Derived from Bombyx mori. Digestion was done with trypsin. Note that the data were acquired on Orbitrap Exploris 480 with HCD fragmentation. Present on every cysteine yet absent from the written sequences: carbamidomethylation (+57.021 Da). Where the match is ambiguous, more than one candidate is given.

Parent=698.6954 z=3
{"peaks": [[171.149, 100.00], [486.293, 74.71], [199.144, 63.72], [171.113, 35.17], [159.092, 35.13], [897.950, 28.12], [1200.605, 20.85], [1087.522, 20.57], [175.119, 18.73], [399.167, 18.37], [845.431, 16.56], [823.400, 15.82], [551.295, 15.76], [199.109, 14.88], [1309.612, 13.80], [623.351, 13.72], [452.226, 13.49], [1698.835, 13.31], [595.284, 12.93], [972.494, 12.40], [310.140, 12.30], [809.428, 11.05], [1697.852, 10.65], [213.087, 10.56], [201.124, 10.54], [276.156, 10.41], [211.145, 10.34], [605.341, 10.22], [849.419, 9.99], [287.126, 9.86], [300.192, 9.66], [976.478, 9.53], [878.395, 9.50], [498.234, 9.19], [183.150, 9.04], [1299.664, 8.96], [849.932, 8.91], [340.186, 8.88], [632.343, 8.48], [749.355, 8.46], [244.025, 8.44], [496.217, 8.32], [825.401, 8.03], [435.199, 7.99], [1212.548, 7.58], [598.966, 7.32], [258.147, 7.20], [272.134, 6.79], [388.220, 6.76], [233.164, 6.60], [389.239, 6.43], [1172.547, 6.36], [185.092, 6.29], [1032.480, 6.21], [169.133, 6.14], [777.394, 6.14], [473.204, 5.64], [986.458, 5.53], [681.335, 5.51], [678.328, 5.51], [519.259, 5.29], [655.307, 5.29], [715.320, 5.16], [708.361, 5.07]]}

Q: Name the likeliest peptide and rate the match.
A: VVTPPDWVLDYWHPLEK
Certainty: 99%
Next best: nothing close

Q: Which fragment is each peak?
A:
immonium W	159.092
internal TP-CO	171.113
a2	171.149
internal PL-CO	183.150
internal PD-CO	185.092
internal TP	199.109
b2	199.144
internal VT	201.124
internal PL	211.145
internal PD	213.087
y2-H2O	258.147
y2	276.156
b3	300.192
internal PPD	310.140
internal PLE	340.186
y3	389.239
internal PDW	399.167
y4	486.293
internal PPDW	496.217
internal PDWV	498.234
internal PPDWV	595.284
y14+++	598.966
y5-H2O	605.341
y5	623.351
b7-H2O	777.394
y6	809.428
y13++	849.419
y14++	897.950
y7	972.494
y8	1087.522
y9	1200.605
y10	1299.664